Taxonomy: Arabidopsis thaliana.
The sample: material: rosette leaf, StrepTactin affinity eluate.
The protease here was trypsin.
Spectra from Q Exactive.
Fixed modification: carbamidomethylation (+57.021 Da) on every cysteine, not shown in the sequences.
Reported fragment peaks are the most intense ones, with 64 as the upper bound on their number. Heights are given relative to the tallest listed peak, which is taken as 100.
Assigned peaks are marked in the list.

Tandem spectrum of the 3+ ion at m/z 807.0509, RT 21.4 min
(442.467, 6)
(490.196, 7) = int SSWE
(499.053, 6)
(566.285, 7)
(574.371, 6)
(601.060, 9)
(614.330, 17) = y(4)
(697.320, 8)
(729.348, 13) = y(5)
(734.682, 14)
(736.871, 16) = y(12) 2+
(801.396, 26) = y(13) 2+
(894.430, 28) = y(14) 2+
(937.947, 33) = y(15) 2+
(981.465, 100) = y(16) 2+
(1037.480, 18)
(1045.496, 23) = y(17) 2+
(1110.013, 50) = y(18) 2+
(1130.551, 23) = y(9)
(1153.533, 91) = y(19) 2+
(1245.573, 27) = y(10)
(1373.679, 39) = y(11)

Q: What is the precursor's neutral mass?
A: The m/z less the proton mass (1.00728), all multiplied by 3, is 2418.131 Da.

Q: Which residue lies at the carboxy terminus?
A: That is arginine (R).

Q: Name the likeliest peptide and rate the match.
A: LSEQSSWEVKDSEGKDYLYR
Posterior probability: 0.99
Also possible: none

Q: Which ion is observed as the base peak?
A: The ion y(16) 2+ accounts for m/z 981.465: the last 16 residues (SSWEVKDSEGKDYLYR), charge 2+.